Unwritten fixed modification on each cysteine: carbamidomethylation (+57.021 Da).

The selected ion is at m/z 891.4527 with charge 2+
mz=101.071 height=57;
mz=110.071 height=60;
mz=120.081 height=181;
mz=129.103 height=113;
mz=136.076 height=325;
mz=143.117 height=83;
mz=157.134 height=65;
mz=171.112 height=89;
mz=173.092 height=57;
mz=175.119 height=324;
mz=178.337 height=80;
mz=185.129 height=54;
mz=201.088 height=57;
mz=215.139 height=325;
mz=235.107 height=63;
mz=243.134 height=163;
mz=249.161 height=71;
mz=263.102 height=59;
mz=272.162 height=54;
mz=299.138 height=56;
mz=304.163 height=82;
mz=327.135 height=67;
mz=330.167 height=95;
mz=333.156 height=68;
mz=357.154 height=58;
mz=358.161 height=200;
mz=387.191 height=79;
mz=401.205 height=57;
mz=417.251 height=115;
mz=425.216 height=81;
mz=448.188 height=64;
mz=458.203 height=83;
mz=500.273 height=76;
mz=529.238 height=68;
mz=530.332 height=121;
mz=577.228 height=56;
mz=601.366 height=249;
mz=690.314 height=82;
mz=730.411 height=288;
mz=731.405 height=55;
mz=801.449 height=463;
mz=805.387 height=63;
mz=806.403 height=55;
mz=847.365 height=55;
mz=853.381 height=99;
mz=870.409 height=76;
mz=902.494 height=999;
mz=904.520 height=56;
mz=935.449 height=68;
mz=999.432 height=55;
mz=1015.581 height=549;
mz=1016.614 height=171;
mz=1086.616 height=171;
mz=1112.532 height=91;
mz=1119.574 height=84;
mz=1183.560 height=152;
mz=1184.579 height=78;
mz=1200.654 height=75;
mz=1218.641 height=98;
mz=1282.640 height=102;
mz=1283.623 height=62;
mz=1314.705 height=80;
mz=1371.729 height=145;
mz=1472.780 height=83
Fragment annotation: y7 = 870.409; y8 +E = 999.432; y9 +L = 1112.532; y10 +A = 1183.560; y11 +V = 1282.640; y14^2 +TDI = 806.403; b2 +AV = 171.112; b3 +T = 272.162; b4 +D = 387.191; b5 +I = 500.273; y1-H2O = 129.103; y7-NH3 = 853.381; y8-CH4SO = 935.449; y10-CH4SO = 1119.574; y11-CH4SO = 1218.641; a2 = 143.117; Y immonium = 136.076
Rank 1: AVTDIVALENALDM(ox)YK, 99%
Modified residues: oxidation on M14 | Formula: C78H128N18O27S | Calculated monoisotopic mass: 1780.8917 Da | Error: -0.5 ppm | Bond coverage: 8 of 15 | Protein: Type II secretion system core protein G (epsG, P45773) | Residues: 45-60 | Protein's organism: Vibrio cholerae | Measured neutral mass: 1780.891 Da | Residues whose order the peaks leave open: A1-V2, N10-K16

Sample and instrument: Species of origin: Vibrio cholerae O1 biovar El Tor str. N16961. Conditions of this sample: strain: N16961; material: membrane fraction; fraction: gel band 10. Cleavage enzyme: trypsin. MS used: Orbitrap Fusion Lumos.